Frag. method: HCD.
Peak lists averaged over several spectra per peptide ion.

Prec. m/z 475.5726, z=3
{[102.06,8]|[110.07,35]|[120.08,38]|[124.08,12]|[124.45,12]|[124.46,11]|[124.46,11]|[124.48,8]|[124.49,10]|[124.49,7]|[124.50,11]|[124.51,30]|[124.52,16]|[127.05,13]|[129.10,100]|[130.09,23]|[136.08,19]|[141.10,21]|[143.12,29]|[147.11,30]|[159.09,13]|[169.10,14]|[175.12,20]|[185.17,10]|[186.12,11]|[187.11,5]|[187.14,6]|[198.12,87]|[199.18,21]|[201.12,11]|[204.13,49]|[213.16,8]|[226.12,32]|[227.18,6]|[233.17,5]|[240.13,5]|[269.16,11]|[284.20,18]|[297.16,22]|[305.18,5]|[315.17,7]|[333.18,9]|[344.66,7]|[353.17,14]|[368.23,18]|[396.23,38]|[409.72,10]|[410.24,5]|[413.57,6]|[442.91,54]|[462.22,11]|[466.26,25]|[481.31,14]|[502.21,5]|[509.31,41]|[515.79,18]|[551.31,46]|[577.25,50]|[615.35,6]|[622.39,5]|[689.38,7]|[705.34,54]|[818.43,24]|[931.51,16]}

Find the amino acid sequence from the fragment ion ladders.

Precursor m/z 475.5726 at 3+ works out to 1423.696 Da neutral mass.

Starting from water plus a proton (19.018), the y series reads from the C-terminus:
y1 147.11: +128.09 = K
y2 204.13: +57.02 = G
y3 333.18: +129.05 = E
y4 462.22: +129.04 = E
y5 577.25: +115.03 = D
y6 705.34: +128.09 = K
y7 818.43: +113.09 = L/I
y8 931.51: +113.08 = L/I
Remainder from the last y ion to MH+: 493.19 = a gap, left open

That gives <gap 493.19>LLKDEEGK; these steps do not settle the rest. Any L could be I.

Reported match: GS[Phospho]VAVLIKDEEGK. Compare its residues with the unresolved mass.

The gap of 493.19 is GS[Phospho]VAV, calculated 493.194.
Calculated mass 1423.696 Da; observed 1423.696 Da.

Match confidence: high, 99%
Matched peaks:
mz,ion
102.06,immonium E
127.05,b2-H3PO4
129.10,y1-H2O
130.09,y1-NH3
147.11,y1
185.17,int(VL-CO)
186.12,y2-H2O
187.11,y2-NH3
199.18,int(LI-CO)
204.13,y2
213.16,int(VL)
226.12,b3-H3PO4
227.18,int(LI)
284.20,int(AVL)
297.16,b4-H3PO4
315.17,y3-H2O
333.18,y3
344.66,y6-NH3++
353.17,y6++
396.23,b5-H3PO4
409.72,y7++
442.91,p-H3PO4+++
462.22,y4
466.26,y8++
502.21,int(KDEE)
509.31,b6-H3PO4
515.79,y9++
551.31,y10++
577.25,y5
622.39,b7-H3PO4
705.34,y6
818.43,y7
931.51,y8